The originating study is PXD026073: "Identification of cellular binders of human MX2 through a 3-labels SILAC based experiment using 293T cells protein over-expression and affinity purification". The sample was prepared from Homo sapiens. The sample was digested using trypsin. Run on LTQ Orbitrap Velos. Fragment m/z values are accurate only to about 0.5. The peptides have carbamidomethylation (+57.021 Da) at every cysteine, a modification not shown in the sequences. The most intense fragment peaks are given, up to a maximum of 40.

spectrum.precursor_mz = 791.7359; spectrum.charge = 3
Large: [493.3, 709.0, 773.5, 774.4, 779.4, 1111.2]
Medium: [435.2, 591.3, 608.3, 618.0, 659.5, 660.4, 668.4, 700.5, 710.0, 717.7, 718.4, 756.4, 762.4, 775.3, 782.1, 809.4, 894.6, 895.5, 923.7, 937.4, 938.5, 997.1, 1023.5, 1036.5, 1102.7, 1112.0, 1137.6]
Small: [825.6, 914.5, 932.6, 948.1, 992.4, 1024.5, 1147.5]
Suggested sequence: no reliable match